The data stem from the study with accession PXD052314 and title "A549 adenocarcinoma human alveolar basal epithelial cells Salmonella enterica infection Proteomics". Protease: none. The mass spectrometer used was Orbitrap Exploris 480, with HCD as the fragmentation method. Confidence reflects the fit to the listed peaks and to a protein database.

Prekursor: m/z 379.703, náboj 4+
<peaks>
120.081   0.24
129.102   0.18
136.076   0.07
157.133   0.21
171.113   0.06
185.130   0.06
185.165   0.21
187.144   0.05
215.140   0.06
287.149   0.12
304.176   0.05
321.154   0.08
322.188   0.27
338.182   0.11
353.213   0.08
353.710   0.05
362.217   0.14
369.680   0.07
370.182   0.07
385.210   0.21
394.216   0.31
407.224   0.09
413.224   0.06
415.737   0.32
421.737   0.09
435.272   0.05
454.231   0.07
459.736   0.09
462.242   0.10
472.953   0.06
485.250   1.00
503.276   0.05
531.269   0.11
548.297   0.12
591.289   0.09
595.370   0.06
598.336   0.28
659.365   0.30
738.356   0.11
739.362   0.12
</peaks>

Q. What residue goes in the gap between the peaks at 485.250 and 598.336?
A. They sit 113.086 apart, and that matches leucine or isoleucine (L/I) (residue mass 113.084).

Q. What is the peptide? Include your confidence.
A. NRM[+15.9949]LKQMLFRY
Estimated confidence: 99%

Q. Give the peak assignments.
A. 120.08 is imm. F, 136.08 is imm. Y, 304.18 is int. FR, 321.15 is y2-17, 338.18 is y2, 385.21 is b6-18^2, 394.22 is b6^2, 459.74 is b7^2, 485.25 is y3, 503.28 is a4, 531.27 is b4, 595.37 is b5-64, 598.34 is y4, 659.37 is b5

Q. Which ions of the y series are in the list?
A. y2, y3 and y4.